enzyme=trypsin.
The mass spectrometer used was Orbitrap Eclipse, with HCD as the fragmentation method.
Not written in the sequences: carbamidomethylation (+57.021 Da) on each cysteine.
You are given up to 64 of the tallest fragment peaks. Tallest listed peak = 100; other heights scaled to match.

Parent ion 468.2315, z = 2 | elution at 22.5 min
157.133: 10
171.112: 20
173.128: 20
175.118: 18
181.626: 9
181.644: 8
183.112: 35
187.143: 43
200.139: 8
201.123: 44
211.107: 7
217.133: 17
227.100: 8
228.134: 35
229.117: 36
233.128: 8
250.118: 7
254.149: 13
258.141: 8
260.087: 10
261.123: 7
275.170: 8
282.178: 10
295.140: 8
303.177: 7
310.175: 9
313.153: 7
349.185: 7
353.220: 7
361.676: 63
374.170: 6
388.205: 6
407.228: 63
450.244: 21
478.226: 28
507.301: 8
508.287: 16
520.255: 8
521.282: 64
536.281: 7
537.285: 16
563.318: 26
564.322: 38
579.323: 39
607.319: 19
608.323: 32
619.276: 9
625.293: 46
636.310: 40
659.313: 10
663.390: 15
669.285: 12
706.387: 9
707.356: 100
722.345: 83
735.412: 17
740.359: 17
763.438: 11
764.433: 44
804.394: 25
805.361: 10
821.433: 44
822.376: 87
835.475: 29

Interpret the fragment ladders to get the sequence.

The precursor m/z of 468.2315 at charge 2+ translates to a neutral mass of 934.448 Da.

y series (read from the C-terminus; start 19.018, water plus a proton):
y1 175.118: +156.100 = R
y2 303.177: +128.059 = Q
y3 450.244: +147.067 = F
y4 521.282: +71.038 = A
y5 636.310: +115.028 = D
y6 707.356: +71.046 = A
y7 822.376: +115.020 = D
What is left from the last y ion to MH+: 113.08 = L/I

We match the spectrum to LDADAFQR, calculated mass 934.451 Da. The ladders do not distinguish L from I.

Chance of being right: 99%
Fragment matches: 175.118 y1 +R, 303.177 y2 +Q, 450.244 y3 +F, 521.282 y4 +A, 636.310 y5 +D, 707.356 y6 +A, 822.376 y7 +D, 229.117 b2 +LD, 619.276 y5-NH3, 211.107 b2-H2O, 201.123 a2